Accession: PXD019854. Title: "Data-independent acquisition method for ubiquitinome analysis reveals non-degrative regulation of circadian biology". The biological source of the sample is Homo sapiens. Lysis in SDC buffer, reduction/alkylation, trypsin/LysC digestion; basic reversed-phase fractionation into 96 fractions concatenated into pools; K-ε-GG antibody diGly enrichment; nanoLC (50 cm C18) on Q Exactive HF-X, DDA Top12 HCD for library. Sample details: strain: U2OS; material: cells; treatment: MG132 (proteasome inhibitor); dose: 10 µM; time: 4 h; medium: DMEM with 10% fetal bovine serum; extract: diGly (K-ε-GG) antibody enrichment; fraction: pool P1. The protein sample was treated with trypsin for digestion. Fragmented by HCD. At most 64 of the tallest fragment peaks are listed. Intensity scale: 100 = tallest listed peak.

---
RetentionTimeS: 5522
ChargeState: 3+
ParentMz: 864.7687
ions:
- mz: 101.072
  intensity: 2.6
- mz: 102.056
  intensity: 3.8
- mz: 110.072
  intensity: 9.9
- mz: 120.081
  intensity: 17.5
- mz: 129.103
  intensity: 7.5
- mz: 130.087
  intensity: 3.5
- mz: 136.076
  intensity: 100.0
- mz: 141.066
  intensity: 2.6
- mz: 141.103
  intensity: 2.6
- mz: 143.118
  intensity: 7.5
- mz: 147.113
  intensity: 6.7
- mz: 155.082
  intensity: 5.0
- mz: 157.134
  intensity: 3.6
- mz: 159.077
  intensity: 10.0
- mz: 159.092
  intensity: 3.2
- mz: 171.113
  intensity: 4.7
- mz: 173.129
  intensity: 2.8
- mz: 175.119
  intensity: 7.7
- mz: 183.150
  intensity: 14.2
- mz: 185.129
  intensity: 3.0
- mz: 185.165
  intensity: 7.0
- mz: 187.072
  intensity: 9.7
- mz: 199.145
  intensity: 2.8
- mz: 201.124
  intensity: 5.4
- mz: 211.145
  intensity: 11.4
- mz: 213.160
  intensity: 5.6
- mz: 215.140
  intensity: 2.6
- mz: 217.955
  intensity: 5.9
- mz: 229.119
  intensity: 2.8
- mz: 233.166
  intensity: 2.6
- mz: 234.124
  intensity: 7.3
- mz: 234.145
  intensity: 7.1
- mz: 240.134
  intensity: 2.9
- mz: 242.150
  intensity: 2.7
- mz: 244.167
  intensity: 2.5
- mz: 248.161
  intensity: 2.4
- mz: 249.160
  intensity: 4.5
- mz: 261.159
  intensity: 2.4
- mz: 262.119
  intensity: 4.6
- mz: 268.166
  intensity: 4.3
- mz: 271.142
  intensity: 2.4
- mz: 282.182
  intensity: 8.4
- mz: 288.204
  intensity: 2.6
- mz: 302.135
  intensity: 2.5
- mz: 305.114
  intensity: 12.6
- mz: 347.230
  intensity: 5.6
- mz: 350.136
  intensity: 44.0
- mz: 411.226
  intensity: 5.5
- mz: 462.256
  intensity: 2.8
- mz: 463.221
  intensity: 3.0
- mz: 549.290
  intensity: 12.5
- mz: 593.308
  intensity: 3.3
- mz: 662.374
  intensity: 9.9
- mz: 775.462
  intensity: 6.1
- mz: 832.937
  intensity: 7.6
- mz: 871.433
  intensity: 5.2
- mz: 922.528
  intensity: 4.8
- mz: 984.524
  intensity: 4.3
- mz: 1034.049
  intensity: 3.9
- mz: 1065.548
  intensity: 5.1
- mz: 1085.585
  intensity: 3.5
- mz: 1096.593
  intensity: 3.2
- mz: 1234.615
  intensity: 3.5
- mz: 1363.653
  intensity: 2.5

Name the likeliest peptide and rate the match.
{"DAYLPLAESASK[+114.0429]M[+15.9949]YFIISDLSK": "confident, 99%"}

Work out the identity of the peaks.
102.056 imm(E) | 120.081 imm(F) | 129.103 y_1-H2O | 130.087 y_1-NH3 | 136.076 imm(Y) | 147.113 y_1 | 157.134 internal-LA-CO | 159.077 a_2 | 173.129 internal-IS-CO | 183.150 internal-LP-CO | 185.129 internal-LA | 187.072 b_2 | 201.124 internal-IS | 211.145 internal-LP | 229.119 internal-DL | 233.166 internal-FI-CO | 234.145 y_2 | 261.159 internal-FI | 282.182 internal-PLA | 347.230 y_3 | 350.136 b_3 | 411.226 internal-PLAE | 462.256 y_4 | 463.221 b_4 | 549.290 y_5 | 662.374 y_6 | 775.462 y_7 | 922.528 y_8 | 1065.548 y_18(2+) | 1085.585 y_9
Apparently also in the isolation window: GPIVESYIGFIESYR (2+, m/z 865.44): 155.082 b_2 | 175.119 y_1 | 268.166 b_3 | 871.433 y_7 | 984.524 y_8 | 1234.615 y_10 | 1363.653 y_11